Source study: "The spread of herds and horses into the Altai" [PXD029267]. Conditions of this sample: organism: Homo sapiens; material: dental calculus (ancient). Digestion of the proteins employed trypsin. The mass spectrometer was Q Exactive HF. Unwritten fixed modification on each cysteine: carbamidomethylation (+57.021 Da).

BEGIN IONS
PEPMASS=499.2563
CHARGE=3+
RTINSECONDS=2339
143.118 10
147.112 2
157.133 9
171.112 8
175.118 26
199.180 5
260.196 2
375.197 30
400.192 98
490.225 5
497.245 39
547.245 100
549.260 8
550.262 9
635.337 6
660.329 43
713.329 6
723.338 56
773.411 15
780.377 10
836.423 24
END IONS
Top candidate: RAGDPPQ[+0.9840]LIGN[+0.9840]AER, probability 95%
PTMs: deamidation on Q7 and deamidation on N11; Mass error: +2.9 ppm; Matched intensity: 88%; Bonds covered: 8 of 13; Observed mass: 1494.747 Da; Order not shown by the fragments: R1-D4, P6-Q7, A12-E13
Labelled peaks: 547.245 (y5), 400.192 (b4), 723.338 (b7), 660.329 (y6), 497.245 (b5), 375.197 (y3), 175.118 (y1), 836.423 (b8), 773.411 (y7), 143.118 (int(IG-CO)), 171.112 (int(IG)), 490.225 (y4)